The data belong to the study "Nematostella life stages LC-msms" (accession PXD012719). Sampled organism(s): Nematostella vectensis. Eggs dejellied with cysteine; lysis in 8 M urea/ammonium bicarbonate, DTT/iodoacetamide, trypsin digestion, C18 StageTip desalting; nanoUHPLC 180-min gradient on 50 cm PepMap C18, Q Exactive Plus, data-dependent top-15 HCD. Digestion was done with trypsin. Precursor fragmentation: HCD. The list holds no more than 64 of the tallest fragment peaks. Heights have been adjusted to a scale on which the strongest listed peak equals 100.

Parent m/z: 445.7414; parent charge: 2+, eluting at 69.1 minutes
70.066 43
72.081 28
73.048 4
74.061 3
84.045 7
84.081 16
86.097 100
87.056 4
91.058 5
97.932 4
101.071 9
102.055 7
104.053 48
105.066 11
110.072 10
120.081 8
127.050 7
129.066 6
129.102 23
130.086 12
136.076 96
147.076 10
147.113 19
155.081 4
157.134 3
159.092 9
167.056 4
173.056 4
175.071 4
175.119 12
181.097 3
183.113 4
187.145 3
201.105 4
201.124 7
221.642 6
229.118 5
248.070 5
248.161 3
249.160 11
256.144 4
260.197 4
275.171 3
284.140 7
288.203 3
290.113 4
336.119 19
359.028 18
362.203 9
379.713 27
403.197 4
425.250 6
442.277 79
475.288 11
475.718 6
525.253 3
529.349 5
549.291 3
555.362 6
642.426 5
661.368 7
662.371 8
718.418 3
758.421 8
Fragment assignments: imm(P) 70.07, imm(L/I) 86.10, imm(Y) 136.08, int. PG 155.08, b2 173.06, y1 175.12, y4++ 221.64, y2 288.20, b3 336.12, y4-NH3 425.25, y4 442.28, y5 555.36, y6 718.42
Rank 1: GDYIPGIR (confidence 98%)
Calculated mass: 889.4658 Da
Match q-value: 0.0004
Protein's organism: Nematostella vectensis
Observed mass: 889.468 Da
Order taken from the database: G1-D2, P5-G6